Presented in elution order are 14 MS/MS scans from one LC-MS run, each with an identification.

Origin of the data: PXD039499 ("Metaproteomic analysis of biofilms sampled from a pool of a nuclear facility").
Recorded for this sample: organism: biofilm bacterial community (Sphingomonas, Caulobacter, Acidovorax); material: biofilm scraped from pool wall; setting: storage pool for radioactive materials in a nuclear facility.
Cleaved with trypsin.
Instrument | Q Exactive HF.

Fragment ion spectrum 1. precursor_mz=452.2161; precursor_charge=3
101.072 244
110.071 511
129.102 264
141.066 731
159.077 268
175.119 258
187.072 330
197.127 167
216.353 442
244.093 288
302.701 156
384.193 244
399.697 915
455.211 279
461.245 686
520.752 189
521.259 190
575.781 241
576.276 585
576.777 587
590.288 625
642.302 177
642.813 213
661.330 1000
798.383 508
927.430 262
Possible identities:
* ADQIEHAEGGATR - high
Formula: C54H87N19O22
Cleavages seen: 9 of 12
Order taken from the database: G9-T12
Peak labels:
m/z 175.119: y(1)+
m/z 461.245: y(5)+
m/z 590.288: y(6)+
m/z 661.330: y(7)+
m/z 798.383: y(8)+
m/z 399.697: y(8)++
m/z 927.430: y(9)+
m/z 520.752: y(10)++
m/z 642.302: y(12)++
m/z 187.072: b(2)+
m/z 455.211: y(9)-H2O++
m/z 575.781: y(11)-H2O++
m/z 576.276: y(11)-NH3++
m/z 159.077: a(2)+
m/z 244.093: int(DQ)
m/z 101.072: immonium Q
m/z 110.071: immonium H
m/z 521.259: y(10)++ 13C
m/z 576.777: y(11)-NH3++ 13C

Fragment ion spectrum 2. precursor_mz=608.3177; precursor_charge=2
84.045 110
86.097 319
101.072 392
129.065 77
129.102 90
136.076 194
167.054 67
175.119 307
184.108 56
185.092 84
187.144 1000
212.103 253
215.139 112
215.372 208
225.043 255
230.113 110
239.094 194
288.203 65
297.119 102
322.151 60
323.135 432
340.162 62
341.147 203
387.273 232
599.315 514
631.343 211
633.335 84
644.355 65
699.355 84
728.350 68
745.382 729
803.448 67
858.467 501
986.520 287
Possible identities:
* QTQINEDVIR - high
Formula: C50H86N16O19
Cleavages seen: 7 of 9
Order taken from the database: Q1-T2, E6-D7
Peak labels:
m/z 175.119: y(1)+
m/z 288.203: y(2)+
m/z 387.273: y(3)+
m/z 631.343: y(5)+
m/z 745.382: y(6)+
m/z 858.467: y(7)+
m/z 986.520: y(8)+
m/z 230.113: b(2)+
m/z 728.350: y(6)-NH3+
m/z 212.103: b(2)-H2O+
m/z 340.162: b(3)-H2O+
m/z 341.147: b(3)-NH3+
m/z 101.072: a(1)+
m/z 599.315: p-H2O++
m/z 84.045: immonium E-H2O
m/z 86.097: immonium L/I

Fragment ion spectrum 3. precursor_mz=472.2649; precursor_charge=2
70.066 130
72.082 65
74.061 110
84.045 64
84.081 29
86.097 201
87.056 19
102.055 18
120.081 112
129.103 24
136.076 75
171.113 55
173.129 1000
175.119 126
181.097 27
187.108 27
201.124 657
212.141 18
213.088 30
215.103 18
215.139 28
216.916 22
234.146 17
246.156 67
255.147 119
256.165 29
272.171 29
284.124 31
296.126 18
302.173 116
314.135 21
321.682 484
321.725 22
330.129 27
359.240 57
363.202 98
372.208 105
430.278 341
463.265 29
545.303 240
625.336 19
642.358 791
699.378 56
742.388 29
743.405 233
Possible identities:
* SLTPDAIAR - high
Formula: C40H70N12O14
Cleavages seen: 7 of 8
Order taken from the database: S1-L2
Peak labels:
m/z 175.119: y(1)+
m/z 246.156: y(2)+
m/z 359.240: y(3)+
m/z 430.278: y(4)+
m/z 545.303: y(5)+
m/z 642.358: y(6)+
m/z 321.682: y(6)++
m/z 743.405: y(7)+
m/z 372.208: y(7)++
m/z 201.124: b(2)+
m/z 302.173: b(3)+
m/z 625.336: y(6)-NH3+
m/z 363.202: y(7)-H2O++
m/z 173.129: a(2)+
m/z 213.088: int(PD)
m/z 215.139: int(LT)
m/z 256.165: int(AIA)
m/z 284.124: int(PDA)
m/z 296.126: int(TPD-H2O)
m/z 314.135: int(TPD)
m/z 70.066: immonium P
m/z 74.061: immonium T
m/z 86.097: immonium L/I

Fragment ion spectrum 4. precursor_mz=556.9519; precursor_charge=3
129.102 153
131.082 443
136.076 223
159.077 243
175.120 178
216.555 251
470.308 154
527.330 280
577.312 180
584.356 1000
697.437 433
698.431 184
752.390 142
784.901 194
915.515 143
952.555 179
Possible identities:
* TGDEIHTAM[+15.9949]LGGPVVR - high
Formula: C70H117N21O24S
Cleavages seen: 8 of 15
Order taken from the database: T1-G2, D3-I5, H6-T7, A8-M9, P13-V15
Peak labels:
m/z 175.120: y(1)+
m/z 470.308: y(4)+
m/z 527.330: y(5)+
m/z 584.356: y(6)+
m/z 697.437: y(7)+
m/z 915.515: y(9)+
m/z 577.312: y(11)++
m/z 159.077: b(2)+
m/z 952.555: y(10)-CH4SO+
m/z 131.082: a(2)+

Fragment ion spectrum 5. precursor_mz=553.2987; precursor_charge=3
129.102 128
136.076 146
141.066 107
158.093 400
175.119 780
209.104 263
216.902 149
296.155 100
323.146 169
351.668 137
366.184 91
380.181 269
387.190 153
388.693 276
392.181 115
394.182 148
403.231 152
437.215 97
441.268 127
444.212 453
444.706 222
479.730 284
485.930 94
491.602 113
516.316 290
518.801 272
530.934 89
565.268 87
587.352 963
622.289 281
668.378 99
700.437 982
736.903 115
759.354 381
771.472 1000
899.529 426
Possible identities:
* NAHAVEHQALALIDR - high
Formula: C71H116N24O22
Cleavages seen: 11 of 14
Order taken from the database: N1-A2, V5-E6, I13-D14
Peak labels:
m/z 175.119: y(1)+
m/z 403.231: y(3)+
m/z 516.316: y(4)+
m/z 587.352: y(5)+
m/z 700.437: y(6)+
m/z 771.472: y(7)+
m/z 899.529: y(8)+
m/z 518.801: y(9)++
m/z 668.378: y(12)++
m/z 736.903: y(13)++
m/z 491.602: y(13)+++
m/z 323.146: b(3)+
m/z 394.182: b(4)+
m/z 622.289: b(6)+
m/z 759.354: b(7)+
m/z 380.181: b(7)++
m/z 444.212: b(8)++
m/z 479.730: b(9)++
m/z 441.268: y(8)-H2O++
m/z 158.093: a(2)+
m/z 209.104: int(AH)
m/z 437.215: int(HAVE)

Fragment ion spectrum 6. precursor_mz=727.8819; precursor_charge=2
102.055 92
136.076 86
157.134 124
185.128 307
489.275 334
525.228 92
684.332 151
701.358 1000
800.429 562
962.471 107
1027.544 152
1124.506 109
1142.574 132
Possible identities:
* LAENGGIVPDSLRN - fairly high
Formula: C61H103N19O22
Cleavages seen: 5 of 13
Order taken from the database: L1-A2, E3-N4, G5-I7, P9-D10, S11-N14
Peak labels:
m/z 489.275: y(4)+
m/z 701.358: y(6)+
m/z 800.429: y(7)+
m/z 1027.544: y(10)+
m/z 185.128: b(2)+
m/z 684.332: y(6)-NH3+
m/z 525.228: b(6)-NH3+
m/z 157.134: a(2)+
m/z 102.055: immonium E

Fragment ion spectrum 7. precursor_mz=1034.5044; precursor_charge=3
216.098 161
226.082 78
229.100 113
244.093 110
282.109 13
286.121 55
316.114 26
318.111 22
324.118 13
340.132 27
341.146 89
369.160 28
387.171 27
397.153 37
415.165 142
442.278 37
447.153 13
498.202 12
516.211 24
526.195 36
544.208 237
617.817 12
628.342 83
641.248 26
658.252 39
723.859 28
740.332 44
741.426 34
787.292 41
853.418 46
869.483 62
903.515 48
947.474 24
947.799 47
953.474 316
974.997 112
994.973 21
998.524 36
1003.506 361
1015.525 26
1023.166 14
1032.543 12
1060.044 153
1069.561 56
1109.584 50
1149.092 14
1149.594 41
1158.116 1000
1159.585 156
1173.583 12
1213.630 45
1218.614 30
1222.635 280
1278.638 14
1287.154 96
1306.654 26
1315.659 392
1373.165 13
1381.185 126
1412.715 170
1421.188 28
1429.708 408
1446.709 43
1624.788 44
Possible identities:
* NEPMGEEPVLGPARPDSGAQAEQIGERPVA - high
Formula: C130H209N39O47S
Cleavages seen: 18 of 29
Order taken from the database: N1-E2, P12-R14, P15-D16, S17-Q20, G25-E26, R27-A30
Peak labels:
m/z 442.278: y(4)+
m/z 628.342: y(6)+
m/z 741.426: y(7)+
m/z 869.483: y(8)+
m/z 998.524: y(9)+
m/z 1069.561: y(10)+
m/z 1412.715: y(14)+
m/z 1624.788: y(16)+
m/z 974.997: y(19)++
m/z 1003.506: y(20)++
m/z 1060.044: y(21)++
m/z 1109.584: y(22)++
m/z 1158.116: y(23)++
m/z 1222.635: y(24)++
m/z 1287.154: y(25)++
m/z 1315.659: y(26)++
m/z 1381.185: y(27)++
m/z 1429.708: y(28)++
m/z 953.474: y(28)+++
m/z 244.093: b(2)+
m/z 341.146: b(3)+
m/z 658.252: b(6)+
m/z 787.292: b(7)+
m/z 1149.594: y(23)-NH3++
m/z 1213.630: y(24)-H2O++
m/z 1278.638: y(25)-NH3++
m/z 1306.654: y(26)-H2O++
m/z 1421.188: y(28)-NH3++
m/z 226.082: b(2)-H2O+
m/z 324.118: b(3)-NH3+
m/z 216.098: a(2)+
m/z 229.100: int(PM)
m/z 286.121: int(PMG)
m/z 316.114: int(GEE)
m/z 318.111: int(MGE)
m/z 415.165: int(EPMG)
m/z 447.153: int(MGEE)
m/z 544.208: int(PMGEE)

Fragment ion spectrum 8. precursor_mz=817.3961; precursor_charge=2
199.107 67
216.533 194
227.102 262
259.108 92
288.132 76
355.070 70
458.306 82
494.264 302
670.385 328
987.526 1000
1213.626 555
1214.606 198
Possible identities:
* EFGSPEPGYPDVAIR - fairly high
Formula: C74H108N18O24
Cleavages seen: 4 of 14
Order taken from the database: E1-S4, P5-E6, P7-Y9, P10-D11, V12-R15
Peak labels:
m/z 458.306: y(4)+
m/z 670.385: y(6)+
m/z 987.526: y(9)+
m/z 494.264: y(9)++
m/z 1213.626: y(11)+
m/z 259.108: b(2)-H2O+
m/z 199.107: int(PE-CO)
m/z 227.102: int(PE)

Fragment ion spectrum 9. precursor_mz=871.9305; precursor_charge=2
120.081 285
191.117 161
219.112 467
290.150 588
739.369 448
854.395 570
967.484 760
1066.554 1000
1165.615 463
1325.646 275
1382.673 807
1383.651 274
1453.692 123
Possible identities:
* FAAAGC[+57.0215]VVIDNSSLYR - high
Formula: C76H119N21O24S
Cleavages seen: 9 of 15
Order taken from the database: F1-A2, N11-R16
Peak labels:
m/z 739.369: y(6)+
m/z 854.395: y(7)+
m/z 967.484: y(8)+
m/z 1066.554: y(9)+
m/z 1165.615: y(10)+
m/z 1325.646: y(11)+
m/z 1382.673: y(12)+
m/z 1453.692: y(13)+
m/z 219.112: b(2)+
m/z 290.150: b(3)+
m/z 191.117: a(2)+
m/z 120.081: immonium F

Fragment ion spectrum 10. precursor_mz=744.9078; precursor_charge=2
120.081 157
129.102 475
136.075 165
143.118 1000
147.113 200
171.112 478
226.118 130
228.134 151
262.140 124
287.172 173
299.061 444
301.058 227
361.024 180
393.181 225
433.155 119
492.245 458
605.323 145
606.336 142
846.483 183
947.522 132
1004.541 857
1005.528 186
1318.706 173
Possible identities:
* AVGSGLGTAAVIVMDK - high
Formula: C64H113N17O21S
Cleavages seen: 9 of 15
Order taken from the database: A1-V2, S4-L6, A9-I12
Peak labels:
m/z 147.113: y(1)+
m/z 262.140: y(2)+
m/z 393.181: y(3)+
m/z 492.245: y(4)+
m/z 846.483: y(8)+
m/z 947.522: y(9)+
m/z 1004.541: y(10)+
m/z 1318.706: y(14)+
m/z 171.112: b(2)+
m/z 228.134: b(3)+
m/z 129.102: y(1)-H2O+
m/z 143.118: a(2)+

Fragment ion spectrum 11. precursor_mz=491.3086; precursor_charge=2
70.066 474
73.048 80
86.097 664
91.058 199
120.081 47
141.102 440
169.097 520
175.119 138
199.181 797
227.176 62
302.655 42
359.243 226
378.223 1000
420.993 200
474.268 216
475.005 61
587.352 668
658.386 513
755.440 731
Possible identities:
* LIPAIDALR - high
Formula: C45H80N12O12
Cleavages seen: 6 of 8
Order taken from the database: A7-L8
Peak labels:
m/z 175.119: y(1)+
m/z 359.243: y(3)+
m/z 474.268: y(4)+
m/z 587.352: y(5)+
m/z 658.386: y(6)+
m/z 755.440: y(7)+
m/z 378.223: y(7)++
m/z 227.176: b(2)+
m/z 199.181: a(2)+
m/z 141.102: int(PA-CO)
m/z 169.097: int(PA)
m/z 70.066: immonium P
m/z 86.097: immonium L/I

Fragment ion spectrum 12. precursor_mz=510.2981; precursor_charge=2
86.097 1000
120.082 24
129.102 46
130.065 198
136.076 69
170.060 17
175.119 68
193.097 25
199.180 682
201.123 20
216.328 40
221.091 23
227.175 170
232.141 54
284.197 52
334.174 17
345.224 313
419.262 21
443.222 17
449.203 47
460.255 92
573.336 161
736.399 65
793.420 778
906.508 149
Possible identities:
* ILGYLDIGR - high
Formula: C47H78N12O13
Cleavages seen: 8 of 8
Order taken from the database: none
Peak labels:
m/z 175.119: y(1)+
m/z 232.141: y(2)+
m/z 345.224: y(3)+
m/z 460.255: y(4)+
m/z 573.336: y(5)+
m/z 736.399: y(6)+
m/z 793.420: y(7)+
m/z 906.508: y(8)+
m/z 227.175: b(2)+
m/z 284.197: b(3)+
m/z 443.222: y(4)-NH3+
m/z 199.180: a(2)+
m/z 193.097: int(GY-CO)
m/z 221.091: int(GY)
m/z 334.174: int(LGY)
m/z 449.203: int(GYLD)
m/z 86.097: immonium L/I
m/z 136.076: immonium Y

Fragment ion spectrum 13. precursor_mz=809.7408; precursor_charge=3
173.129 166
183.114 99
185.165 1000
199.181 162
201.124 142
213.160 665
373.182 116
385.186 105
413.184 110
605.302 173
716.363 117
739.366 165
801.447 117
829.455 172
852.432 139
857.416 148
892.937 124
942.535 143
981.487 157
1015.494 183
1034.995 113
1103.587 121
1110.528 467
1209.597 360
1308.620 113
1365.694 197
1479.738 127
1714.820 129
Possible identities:
* VLEGPFASFNGVVEELDFDKSK - fairly high
Formula: C111H167N25O36
Cleavages seen: 9 of 21
Order taken from the database: V1-L2, E3-F6, S8-F9, G11-V12, E15-L16, D17-K22
Peak labels:
m/z 739.366: y(6)+
m/z 981.487: y(8)+
m/z 1110.528: y(9)+
m/z 1209.597: y(10)+
m/z 605.302: y(10)++
m/z 1365.694: y(12)+
m/z 1479.738: y(13)+
m/z 857.416: y(15)++
m/z 892.937: y(16)++
m/z 213.160: b(2)+
m/z 1034.995: y(19)-NH3++
m/z 185.165: a(2)+

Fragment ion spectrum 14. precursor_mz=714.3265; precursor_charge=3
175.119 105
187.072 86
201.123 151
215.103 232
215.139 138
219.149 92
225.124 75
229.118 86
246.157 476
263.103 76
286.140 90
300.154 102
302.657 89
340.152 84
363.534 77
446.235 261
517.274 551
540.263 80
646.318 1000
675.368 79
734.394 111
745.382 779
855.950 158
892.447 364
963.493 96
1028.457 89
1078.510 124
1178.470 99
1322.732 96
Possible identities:
* ELDVTDGADFDAFVEAAEAR - fairly high
Formula: C92H137N23O36
Cleavages seen: 9 of 19
Order taken from the database: E1-F10, A17-E18
Peak labels:
m/z 175.119: y(1)+
m/z 246.157: y(2)+
m/z 446.235: y(4)+
m/z 517.274: y(5)+
m/z 646.318: y(6)+
m/z 745.382: y(7)+
m/z 892.447: y(8)+
m/z 963.493: y(9)+
m/z 1078.510: y(10)+
m/z 1178.470: b(11)+
m/z 225.124: b(2)-H2O+
m/z 340.152: b(3)-H2O+
m/z 540.263: b(5)-H2O+
m/z 215.139: a(2)+
m/z 187.072: int(AD)
m/z 201.123: int(VT)
m/z 215.103: int(DV)
m/z 229.118: int(LD)
m/z 263.103: int(DF)
m/z 300.154: int(VEA)